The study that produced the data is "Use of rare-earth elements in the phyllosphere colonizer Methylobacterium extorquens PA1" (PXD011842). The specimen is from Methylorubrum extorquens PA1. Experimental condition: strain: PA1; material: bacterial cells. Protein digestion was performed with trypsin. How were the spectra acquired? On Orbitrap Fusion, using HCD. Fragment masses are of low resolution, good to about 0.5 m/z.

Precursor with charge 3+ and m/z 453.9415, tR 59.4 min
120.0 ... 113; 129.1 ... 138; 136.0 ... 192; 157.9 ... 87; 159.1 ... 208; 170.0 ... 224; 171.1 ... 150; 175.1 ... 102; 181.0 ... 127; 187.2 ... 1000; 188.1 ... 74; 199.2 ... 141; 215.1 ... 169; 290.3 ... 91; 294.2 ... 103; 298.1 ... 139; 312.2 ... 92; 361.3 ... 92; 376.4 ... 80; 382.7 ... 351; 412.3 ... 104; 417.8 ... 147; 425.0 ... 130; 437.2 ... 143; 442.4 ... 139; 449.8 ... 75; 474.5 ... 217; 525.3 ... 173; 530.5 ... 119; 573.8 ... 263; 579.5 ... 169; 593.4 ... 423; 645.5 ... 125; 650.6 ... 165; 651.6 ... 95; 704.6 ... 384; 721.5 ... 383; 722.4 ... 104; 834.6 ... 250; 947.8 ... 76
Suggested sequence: TLPTILAAHGLPR (0.99)
PTMs: none | Chemical formula: C62H106N18O16 | Error: -0.5 ppm | Share of listed intensity explained: 61% | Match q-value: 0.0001 | Organism: Methylorubrum extorquens | Precursor neutral mass: 1358.803 Da | Residues the ladder does not order: T1-L2, G10-P12
Explained peaks:
120.0 ... 113 unknown; 129.1 ... 138 unknown; 136.0 ... 192 unknown; 157.9 ... 87 unknown; 159.1 ... 208 unknown; 170.0 ... 224 unknown; 171.1 ... 150 unknown; 175.1 ... 102 y1; 181.0 ... 127 unknown; 187.2 ... 1000 a2; 188.1 ... 74 unknown; 199.2 ... 141 unknown; 215.1 ... 169 b2; 290.3 ... 91 y5++; 294.2 ... 103 b3-H2O; 298.1 ... 139 unknown; 312.2 ... 92 b3; 361.3 ... 92 y7++; 376.4 ... 80 unknown; 382.7 ... 351 y11+++ or b8-H2O++; 412.3 ... 104 unknown; 417.8 ... 147 y8++; 425.0 ... 130 unknown; 437.2 ... 143 unknown; 442.4 ... 139 y4; 449.8 ... 75 unknown; 474.5 ... 217 y9++; 525.3 ... 173 y10++; 530.5 ... 119 unknown; 573.8 ... 263 y11++; 579.5 ... 169 y5; 593.4 ... 423 b12++; 645.5 ... 125 unknown; 650.6 ... 165 y6; 651.6 ... 95 unknown; 704.6 ... 384 unknown; 721.5 ... 383 y7; 722.4 ... 104 y7 isotope; 834.6 ... 250 y8; 947.8 ... 76 y9